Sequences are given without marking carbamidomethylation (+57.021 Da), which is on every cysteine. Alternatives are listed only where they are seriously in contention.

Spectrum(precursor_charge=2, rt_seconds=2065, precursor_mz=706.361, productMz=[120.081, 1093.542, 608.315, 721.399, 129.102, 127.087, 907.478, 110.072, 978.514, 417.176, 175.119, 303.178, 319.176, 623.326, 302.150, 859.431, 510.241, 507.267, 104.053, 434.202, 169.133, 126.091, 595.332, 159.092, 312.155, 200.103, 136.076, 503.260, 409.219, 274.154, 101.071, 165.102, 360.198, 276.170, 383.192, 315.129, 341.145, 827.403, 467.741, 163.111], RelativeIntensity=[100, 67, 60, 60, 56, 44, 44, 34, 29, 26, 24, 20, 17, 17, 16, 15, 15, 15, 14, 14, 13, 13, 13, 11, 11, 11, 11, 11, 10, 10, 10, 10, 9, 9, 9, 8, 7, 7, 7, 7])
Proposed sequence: FK[Carbamyl]DAWITFANR, very likely, 85% / anything else, long shot, 15%
Mods: carbamylation on K2
Formula: C66H94N18O17
Theoretical neutral mass: 1410.7044 Da
Explained intensity: 55%
Bonds covered: 8 of 10
Organism: Streptomyces coelicolor
Annotated peaks: 120.081: F immonium, 159.092: W immonium, 175.119: y1, 302.150: b2-NH3, 319.176: b2, 360.198: y3, 417.176: b3-NH3, 434.202: b3, 507.267: y4, 608.315: y5, 721.399: y6, 907.478: y7, 978.514: y8, 1093.542: y9

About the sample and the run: The sample was taken from Streptomyces coelicolor. The sample: strain: M145; material: mycelium cells; medium: TSB with 50 mM glucose; time: log phase, 2 days. The proteins had been digested by trypsin. Instrument and fragmentation method: Q Exactive HF-X, HCD.